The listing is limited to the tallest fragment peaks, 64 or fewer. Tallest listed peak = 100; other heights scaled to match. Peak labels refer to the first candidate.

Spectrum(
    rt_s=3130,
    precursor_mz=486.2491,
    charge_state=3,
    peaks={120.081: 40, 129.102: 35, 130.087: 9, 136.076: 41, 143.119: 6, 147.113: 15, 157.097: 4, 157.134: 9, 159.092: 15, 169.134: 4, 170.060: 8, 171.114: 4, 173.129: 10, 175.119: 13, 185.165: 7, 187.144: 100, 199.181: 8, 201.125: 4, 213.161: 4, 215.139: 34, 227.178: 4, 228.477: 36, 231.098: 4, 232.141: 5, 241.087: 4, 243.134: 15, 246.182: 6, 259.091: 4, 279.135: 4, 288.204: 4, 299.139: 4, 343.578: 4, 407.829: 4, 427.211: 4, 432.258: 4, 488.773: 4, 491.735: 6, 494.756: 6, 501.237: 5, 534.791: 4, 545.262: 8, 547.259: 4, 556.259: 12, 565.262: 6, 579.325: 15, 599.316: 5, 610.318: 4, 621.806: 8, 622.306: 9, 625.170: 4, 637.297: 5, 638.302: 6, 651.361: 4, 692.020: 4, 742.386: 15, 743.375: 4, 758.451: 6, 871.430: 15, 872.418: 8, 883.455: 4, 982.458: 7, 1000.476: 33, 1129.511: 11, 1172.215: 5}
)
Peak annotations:
mz,ion
120.081,imm F
129.102,y1-H2O
130.087,y1-NH3
136.076,imm Y
147.113,y1
187.144,a2
215.139,b2
231.098,int. EE-CO
243.134,int. LE
259.091,int. EE
427.211,y6-H2O²⁺
432.258,y3
491.735,y7-H2O²⁺
556.259,y8-H2O²⁺
565.262,y8²⁺
579.325,y4
621.806,y9²⁺
622.306,y9²⁺+i
742.386,y5
871.430,y6
982.458,y7-H2O
1000.476,y7
1129.511,y8
Leading candidate: TLLEEEYFREK, probability 0.99
Modified residues: none
Calculated monoisotopic mass: 1455.7246 Da
Precursor error: +0.6 ppm
Matched intensity: 63%
Cleavages seen: 8 of 10
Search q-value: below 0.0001
Source protein: DNA mismatch repair protein Msh6 (MSH6, P52701)
Location: 636-646

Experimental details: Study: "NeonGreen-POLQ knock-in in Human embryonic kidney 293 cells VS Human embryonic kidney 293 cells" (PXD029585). The sample originates from Homo sapiens. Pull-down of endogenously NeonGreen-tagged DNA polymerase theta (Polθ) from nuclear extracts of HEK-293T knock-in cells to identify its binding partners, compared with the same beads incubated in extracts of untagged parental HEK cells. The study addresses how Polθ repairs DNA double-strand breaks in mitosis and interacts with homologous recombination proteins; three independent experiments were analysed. For digestion, trypsin was used. Acquisition: HCD on Orbitrap Exploris 480.